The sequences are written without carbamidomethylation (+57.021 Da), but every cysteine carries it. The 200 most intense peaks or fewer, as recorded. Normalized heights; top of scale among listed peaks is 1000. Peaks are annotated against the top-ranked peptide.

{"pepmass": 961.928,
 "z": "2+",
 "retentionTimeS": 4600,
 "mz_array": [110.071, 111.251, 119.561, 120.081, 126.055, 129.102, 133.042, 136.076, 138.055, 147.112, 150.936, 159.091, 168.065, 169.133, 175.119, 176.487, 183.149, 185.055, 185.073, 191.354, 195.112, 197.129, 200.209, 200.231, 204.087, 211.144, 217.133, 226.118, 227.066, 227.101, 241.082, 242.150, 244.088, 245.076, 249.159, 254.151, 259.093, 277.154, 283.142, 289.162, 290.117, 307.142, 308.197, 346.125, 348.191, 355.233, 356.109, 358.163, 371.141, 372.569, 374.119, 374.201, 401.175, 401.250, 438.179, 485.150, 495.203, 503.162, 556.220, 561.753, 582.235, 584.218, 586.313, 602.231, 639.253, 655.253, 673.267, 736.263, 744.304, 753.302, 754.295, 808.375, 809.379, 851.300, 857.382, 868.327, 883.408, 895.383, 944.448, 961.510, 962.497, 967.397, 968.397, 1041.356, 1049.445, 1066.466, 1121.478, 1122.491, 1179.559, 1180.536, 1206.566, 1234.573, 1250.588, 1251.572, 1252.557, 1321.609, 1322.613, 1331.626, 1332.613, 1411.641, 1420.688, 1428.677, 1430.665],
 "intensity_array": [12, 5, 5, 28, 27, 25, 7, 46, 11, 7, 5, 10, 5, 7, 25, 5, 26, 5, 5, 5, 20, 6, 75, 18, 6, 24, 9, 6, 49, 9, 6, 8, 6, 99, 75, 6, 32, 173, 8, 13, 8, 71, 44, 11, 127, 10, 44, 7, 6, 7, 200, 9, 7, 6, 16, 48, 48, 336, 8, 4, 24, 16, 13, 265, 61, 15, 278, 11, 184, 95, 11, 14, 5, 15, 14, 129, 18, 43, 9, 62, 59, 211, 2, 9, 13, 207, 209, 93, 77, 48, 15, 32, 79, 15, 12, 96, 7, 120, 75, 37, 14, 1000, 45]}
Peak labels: 147.112 y1, 307.142 y2, 438.179 y3, 495.203 y4, 582.235 y5, 639.253 y6, 753.302 y7, 868.327 y8, 967.397 y9, 1066.466 y10, 1179.559 y11, 1250.588 y12, 1321.609 y13, 1420.688 y14, 245.076 b2, 374.119 b3, 503.162 b4, 602.231 b5, 673.267 b6, 744.304 b7, 857.382 b8, 129.102 y1-H2O, 290.117 y2-NH3, 851.300 y8-NH3, 1049.445 y10-NH3, 227.066 b2-H2O, 356.109 b3-H2O, 485.150 b4-H2O, 584.218 b5-H2O, 655.253 b6-H2O, 346.125 a3, 241.082 internal-EE-H2O, 242.150 internal-VAA, 259.093 internal-EE, 355.233 internal-VAAL, 358.163 internal-EEV, 133.042 C(cam) immonium, 968.397 y9 M+1, 1322.613 y13 M+1
Likeliest peptide: (+42.01)-SDEEVAALVVDNGSGMCK (0.99)
Modified residues: acetylation on the N-terminus; Intensity explained: 50%; Backbone bonds with an ion: 16 of 17; From protein: Actin related protein 1 (406122, A0A7M6UW32); Protein positions: 2-19; Taxon: Apis mellifera; Order not fixed by the main ion series: S1-D2
Probable co-eluting peptide: IYAFPPLPESFNEENR/2 at m/z 961.97, with 175.119 y1, 277.154 b2, 289.162 y2, 348.191 b3, 1121.478 y9, 1234.573 y10, 1331.626 y11, 1428.677 y12

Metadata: This one is from Apis mellifera. The study asks why honey bees selected for royal jelly production raise far more queens, focusing on sensory differences in nurse bees. Antennal proteomes of nurse bees from unselected Italian bees and royal jelly bees (3 colonies each) were compared by label-free quantification. Proteolytic enzyme: trypsin. Tandem mass spectra were obtained on Q Exactive.